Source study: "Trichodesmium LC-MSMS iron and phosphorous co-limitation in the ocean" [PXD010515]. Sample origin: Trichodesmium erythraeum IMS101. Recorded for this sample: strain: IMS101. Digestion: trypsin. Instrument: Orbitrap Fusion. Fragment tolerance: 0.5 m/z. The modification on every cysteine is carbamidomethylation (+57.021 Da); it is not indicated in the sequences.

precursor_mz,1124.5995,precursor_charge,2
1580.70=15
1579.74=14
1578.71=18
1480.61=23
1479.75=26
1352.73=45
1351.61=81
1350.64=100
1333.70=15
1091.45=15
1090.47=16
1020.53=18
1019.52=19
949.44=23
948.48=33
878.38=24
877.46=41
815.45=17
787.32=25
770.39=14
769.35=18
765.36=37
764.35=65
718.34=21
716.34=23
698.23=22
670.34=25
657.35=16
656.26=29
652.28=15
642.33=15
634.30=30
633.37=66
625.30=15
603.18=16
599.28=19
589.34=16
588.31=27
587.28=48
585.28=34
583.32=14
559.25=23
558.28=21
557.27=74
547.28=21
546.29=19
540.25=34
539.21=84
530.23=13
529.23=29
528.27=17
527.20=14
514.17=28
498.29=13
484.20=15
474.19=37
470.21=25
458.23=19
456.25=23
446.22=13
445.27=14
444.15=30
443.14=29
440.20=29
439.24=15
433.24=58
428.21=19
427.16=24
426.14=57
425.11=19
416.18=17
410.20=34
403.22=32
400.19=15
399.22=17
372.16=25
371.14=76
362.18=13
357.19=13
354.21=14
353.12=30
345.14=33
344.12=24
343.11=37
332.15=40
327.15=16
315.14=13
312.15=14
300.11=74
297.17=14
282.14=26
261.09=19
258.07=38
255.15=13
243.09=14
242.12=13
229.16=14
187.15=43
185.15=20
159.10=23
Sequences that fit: {"SVIAGEIVEPYAAALMSLAQSK": "high, 99%"}
Elemental formula: C100H166N24O32S; Explained intensity: 53%; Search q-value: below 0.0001; Species: Trichodesmium erythraeum; Precursor neutral mass: 2247.184 Da
Ion assignments: y3+ = 362.18 | y4+ = 433.24 | y5+ = 546.29 | y6+ = 633.37 | y7+ = 764.35 | y8+ = 877.46 | y9+ = 948.48 | y10+ = 1019.52 | y11+ = 1090.47 | y13+ = 1350.64 | y14+ = 1479.75 | y15+ = 1578.71 | b2+ = 187.15 | b3+ = 300.11 | b4+ = 371.14 | b5+ = 428.21 | b6+ = 557.27 | b7+ = 670.34 | b8+ = 769.35 | y3-NH3+ = 345.14 | y4-NH3+ = 416.18 | y5-H2O+ = 528.27 | y13-NH3+ = 1333.70 | b3-H2O+ = 282.14 | b4-H2O+ = 353.12 | b5-H2O+ = 410.20 | b6-H2O+ = 539.21 | b7-H2O+ = 652.28 | a2+ = 159.10 | a7+ = 642.33 | a6+ or y5-NH3+ = 529.23 | b4+ 13C = 372.16 | b6-H2O+ 13C = 540.25 | b6+ 13C = 558.28 | y6+ 13C = 634.30 | y7+ 13C = 765.36 | y8+ 13C = 878.38 | y9+ 13C = 949.44 | y13+ 13C = 1351.61 | y14+ 13C = 1480.61 | y15+ 13C = 1579.74